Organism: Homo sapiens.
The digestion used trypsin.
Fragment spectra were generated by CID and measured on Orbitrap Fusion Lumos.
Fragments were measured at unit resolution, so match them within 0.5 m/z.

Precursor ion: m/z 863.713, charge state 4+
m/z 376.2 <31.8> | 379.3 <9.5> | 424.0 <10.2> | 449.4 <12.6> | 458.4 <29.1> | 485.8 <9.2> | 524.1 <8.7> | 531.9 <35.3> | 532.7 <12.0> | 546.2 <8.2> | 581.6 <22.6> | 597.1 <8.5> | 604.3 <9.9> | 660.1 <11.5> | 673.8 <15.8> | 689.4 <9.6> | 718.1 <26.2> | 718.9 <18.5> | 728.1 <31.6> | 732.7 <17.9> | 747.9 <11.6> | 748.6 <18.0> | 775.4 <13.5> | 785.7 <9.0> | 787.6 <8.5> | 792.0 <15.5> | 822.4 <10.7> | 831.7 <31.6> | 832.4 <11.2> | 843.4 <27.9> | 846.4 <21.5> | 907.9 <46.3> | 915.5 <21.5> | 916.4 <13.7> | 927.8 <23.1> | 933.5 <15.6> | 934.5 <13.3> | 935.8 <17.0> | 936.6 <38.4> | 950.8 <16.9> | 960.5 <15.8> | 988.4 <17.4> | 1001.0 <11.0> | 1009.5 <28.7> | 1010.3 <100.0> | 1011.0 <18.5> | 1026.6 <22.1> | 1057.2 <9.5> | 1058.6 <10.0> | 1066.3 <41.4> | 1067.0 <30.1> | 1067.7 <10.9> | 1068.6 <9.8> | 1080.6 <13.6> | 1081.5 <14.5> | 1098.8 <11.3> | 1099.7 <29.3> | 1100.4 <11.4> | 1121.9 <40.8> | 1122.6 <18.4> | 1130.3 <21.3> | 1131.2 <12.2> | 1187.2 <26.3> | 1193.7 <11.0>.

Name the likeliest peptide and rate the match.
[TMT6plex]-GTTGTQASFLQLFEGDDHK[TMT6plex]VEQLDK[TMT6plex] [99%]

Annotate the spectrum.
907.9 = b21+++, 1066.3 = y14++, 376.2 = y1, 728.1 = y8++, 831.7 = b19+++, 1009.5 = y13++, 718.1 = b12++, 915.5 = b8-H2O, 846.4 = b7, 1130.3 = y15++, 960.5 = y6, 933.5 = b8, 916.4 = b8-H2O isotope, 1080.6 = b9, 775.4 = b6, 1193.7 = b10, 604.3 = y3, 546.2 = b4

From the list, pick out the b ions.
b4, b6, b7, b8, b9, b10, b12, b19 and b21.

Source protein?
Adenylosuccinate lyase (ADSL, P30566), residues 200 to 224.

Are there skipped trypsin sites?
The count is 1, after K19.